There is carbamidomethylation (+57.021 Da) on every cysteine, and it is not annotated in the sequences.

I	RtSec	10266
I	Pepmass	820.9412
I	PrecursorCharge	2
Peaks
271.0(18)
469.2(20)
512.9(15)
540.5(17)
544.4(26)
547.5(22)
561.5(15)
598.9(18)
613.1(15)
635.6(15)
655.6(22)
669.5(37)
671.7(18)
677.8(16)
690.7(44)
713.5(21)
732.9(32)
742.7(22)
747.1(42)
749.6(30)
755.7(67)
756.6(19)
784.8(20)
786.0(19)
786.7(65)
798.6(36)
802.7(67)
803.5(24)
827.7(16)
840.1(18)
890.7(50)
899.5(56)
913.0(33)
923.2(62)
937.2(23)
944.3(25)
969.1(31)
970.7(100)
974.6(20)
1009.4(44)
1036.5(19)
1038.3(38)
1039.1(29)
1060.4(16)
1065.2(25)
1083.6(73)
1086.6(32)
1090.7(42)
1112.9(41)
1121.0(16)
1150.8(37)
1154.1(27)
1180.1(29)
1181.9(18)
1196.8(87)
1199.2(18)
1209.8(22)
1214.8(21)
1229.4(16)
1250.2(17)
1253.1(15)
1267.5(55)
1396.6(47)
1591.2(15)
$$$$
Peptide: [Carbamyl]-EQNEEILAILAEIL
Estimated confidence: 85%
Chemical formula: C72H121N17O26
Share of listed intensity explained: 26%
Bond coverage: 8 of 13
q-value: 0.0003
Protein match: Histidinol-phosphate aminotransferase (hisC, P17731)
Residues: 347-360
Taxon: Bacillus subtilis
Order not shown by the fragments: E1-E4
Interpreted peaks:
y5-H2O	540.5
b4	544.4
y6	671.7
y7	742.7
b7	899.5
y9	969.1
b8	970.7
b9	1083.6
b10	1196.8
b11	1267.5
b12	1396.6

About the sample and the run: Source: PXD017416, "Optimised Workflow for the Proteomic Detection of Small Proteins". Organism: Bacillus subtilis subsp. subtilis str. 168. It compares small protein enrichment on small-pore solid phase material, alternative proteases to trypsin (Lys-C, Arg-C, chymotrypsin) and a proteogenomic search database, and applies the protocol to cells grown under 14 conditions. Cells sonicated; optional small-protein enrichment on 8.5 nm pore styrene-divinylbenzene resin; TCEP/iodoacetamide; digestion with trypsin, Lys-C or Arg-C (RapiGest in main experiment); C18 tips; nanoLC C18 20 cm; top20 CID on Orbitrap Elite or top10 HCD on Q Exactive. Experimental condition: strain: 168 trp+; material: cells; extract: Lys-C digest; method: LTQ Orbitrap Elite, CID. The protein sample was treated with trypsin for digestion. Fragment ions were generated by CID. The fragment scans are low resolution (about ±0.5 m/z).